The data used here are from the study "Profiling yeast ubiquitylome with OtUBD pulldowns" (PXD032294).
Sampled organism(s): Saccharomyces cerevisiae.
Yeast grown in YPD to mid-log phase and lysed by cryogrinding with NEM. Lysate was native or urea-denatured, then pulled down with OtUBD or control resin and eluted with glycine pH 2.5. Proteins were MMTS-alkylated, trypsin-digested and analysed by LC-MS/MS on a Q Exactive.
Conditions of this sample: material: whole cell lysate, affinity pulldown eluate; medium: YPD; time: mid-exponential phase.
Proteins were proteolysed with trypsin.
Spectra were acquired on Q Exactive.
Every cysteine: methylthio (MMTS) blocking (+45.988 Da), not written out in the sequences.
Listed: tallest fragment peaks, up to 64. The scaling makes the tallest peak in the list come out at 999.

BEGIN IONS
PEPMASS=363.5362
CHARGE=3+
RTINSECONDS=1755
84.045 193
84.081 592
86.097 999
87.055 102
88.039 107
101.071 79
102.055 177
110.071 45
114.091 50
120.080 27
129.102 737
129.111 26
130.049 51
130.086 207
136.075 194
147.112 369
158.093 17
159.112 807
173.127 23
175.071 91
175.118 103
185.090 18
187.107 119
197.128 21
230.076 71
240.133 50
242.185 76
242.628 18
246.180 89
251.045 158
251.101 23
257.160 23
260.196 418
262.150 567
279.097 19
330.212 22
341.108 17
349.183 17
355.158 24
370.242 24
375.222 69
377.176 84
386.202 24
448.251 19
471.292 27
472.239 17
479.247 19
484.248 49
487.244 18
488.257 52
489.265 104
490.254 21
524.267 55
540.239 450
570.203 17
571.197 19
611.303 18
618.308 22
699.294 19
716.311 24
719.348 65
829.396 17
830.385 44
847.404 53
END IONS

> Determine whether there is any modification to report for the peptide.
No, none to report.

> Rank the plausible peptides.
  LKQTENDLK, 0.99

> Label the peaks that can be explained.
y1 = 147.11; y2 = 260.20; y3 = 375.22; y4 = 489.27; y5 = 618.31; y6 = 719.35; y7 = 847.40; y8^2+ = 488.26; b2 = 242.19; b3 = 370.24; b4 = 471.29; b7 = 829.40; y1-18 = 129.10; y1-17 = 130.09; y4-17 = 472.24; y7-17 = 830.39; y8-18^2+ = 479.25; b6-17^2+ = 349.18; imm E-18 = 84.05; imm K-17 = 84.08; imm L/I = 86.10; imm N = 87.06; imm D = 88.04; imm Q = 101.07; imm E = 102.06

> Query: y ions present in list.
y1, y2, y3, y4, y5, y6, y7 and y8.